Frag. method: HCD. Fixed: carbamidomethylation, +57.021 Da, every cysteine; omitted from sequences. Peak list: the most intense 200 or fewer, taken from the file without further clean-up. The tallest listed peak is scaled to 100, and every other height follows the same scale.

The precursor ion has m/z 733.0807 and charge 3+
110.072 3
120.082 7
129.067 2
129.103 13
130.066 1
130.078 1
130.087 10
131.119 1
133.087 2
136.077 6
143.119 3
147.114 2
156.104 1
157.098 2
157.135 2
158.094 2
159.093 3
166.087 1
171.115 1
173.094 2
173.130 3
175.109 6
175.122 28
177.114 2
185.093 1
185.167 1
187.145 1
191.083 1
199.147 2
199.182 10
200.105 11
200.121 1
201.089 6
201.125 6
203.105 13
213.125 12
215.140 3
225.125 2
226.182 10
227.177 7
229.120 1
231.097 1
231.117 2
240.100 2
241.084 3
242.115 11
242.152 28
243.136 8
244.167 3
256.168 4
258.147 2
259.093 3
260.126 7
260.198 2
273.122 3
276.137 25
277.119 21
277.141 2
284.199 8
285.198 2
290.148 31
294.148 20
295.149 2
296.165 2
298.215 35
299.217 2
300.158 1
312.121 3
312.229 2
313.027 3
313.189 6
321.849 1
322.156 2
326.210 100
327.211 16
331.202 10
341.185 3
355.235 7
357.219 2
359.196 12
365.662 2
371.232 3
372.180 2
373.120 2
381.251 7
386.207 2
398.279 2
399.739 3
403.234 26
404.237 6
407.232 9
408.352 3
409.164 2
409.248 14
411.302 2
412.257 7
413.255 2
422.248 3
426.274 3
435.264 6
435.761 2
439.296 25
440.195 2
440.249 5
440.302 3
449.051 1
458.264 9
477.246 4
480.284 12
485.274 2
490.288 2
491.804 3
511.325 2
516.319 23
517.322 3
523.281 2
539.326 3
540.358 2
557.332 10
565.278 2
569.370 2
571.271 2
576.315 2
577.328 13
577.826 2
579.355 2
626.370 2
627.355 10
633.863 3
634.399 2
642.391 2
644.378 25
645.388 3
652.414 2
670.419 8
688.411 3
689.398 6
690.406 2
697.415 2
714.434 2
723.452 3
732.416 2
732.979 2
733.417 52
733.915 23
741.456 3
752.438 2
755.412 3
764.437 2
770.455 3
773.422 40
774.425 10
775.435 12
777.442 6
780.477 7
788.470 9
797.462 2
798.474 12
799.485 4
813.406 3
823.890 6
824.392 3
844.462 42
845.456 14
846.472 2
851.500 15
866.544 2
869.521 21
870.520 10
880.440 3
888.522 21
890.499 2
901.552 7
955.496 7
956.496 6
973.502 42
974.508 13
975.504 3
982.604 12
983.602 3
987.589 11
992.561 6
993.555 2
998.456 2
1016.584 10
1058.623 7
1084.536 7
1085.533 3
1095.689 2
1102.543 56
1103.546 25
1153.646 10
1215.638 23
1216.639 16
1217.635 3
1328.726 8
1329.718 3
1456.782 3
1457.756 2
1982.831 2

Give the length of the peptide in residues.
Number of residues: 21.

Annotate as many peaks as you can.
| m/z | ion |
|---|---|
| 175.122 | y1 |
| 290.148 | y2 |
| 403.234 | y3 |
| 516.319 | y4 |
| 644.378 | y5 |
| 773.422 | y6 |
| 844.462 | y7 |
| 973.502 | y8 |
| 1102.543 | y9 |
| 1215.638 | y10 |
| 1328.726 | y11 |
| 1456.782 | y13 |
| 203.105 | b2 |
| 260.126 | b3 |
| 359.196 | b4 |
| 458.264 | b5 |
| 557.332 | b6 |
| 670.419 | b7 |
| 741.456 | b8 |
| 798.474 | b9 |
| 869.521 | b10 |
| 982.604 | b11 |
| 1095.689 | b12 |
| 158.094 | y1-NH3 |
| 273.122 | y2-NH3 |
| 386.207 | y3-NH3 |
| 626.370 | y5-H2O |
| 627.355 | y5-NH3 |
| 755.412 | y6-H2O |
| 955.496 | y8-H2O |
| 1084.536 | y9-H2O |
| 185.093 | b2-H2O |
| 242.115 | b3-H2O |
| 341.185 | b4-H2O |
| 440.249 | b5-H2O |
| 539.326 | b6-H2O |
| 652.414 | b7-H2O |
| 723.452 | b8-H2O |
| 780.477 | b9-H2O |
| 851.500 | b10-H2O |
| 175.109 | a2 |
| 331.202 | a4 |
| 129.067 | int AG |
| 129.103 | int GV-CO |
| 157.098 | int GV |
| 173.094 | int EA-CO |
| 199.147 | int VV |
| 199.182 | int LL-CO |
| 200.105 | int AGA |
| 201.089 | int EA |
| 201.125 | int LD-CO |
| 215.140 | int LE-CO |
| 225.125 | int LE-H2O |
| 227.177 | int LL |
| 229.120 | int LD |
| 231.097 | int EE-CO |
| 241.084 | int EE-H2O |
| 242.152 | int QL |
| 243.136 | int LE |
| 256.168 | int GVV |
| 258.147 | int TGV |
| 259.093 | int EE |
| 284.199 | int VLA |
| 298.215 | int VVV |
| 312.229 | int VVL |
| 313.189 | int LAGA |
| 355.235 | int QLL |
| 357.219 | int TGVV |
| 372.180 | int LEE |
| 411.302 | int VVVL |
| 299.217 | int VVV isotope |
| 404.237 | y3 isotope |
| 517.322 | y4 isotope |
| 774.425 | y6 isotope |
| 870.520 | b10 isotope |
| 956.496 | y8-H2O isotope |
| 974.508 | y8 isotope |
| 975.504 | y8 2nd isotope |
| 983.602 | b11 isotope |
| 1085.533 | y9-H2O isotope |
| 1103.546 | y9 isotope |
| 1216.639 | y10 isotope |
| 1217.635 | y10 2nd isotope |
| 1329.718 | y11 isotope |

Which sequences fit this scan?
- TTGVVVLAGALLEEAEQLLDR [0.99]

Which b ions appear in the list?
b2, b3, b4, b5, b6, b7, b8, b9, b10, b11 and b12.

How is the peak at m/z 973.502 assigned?
m/z 973.502 represents y8, namely the last 8 residues (EAEQLLDR), charge 1+.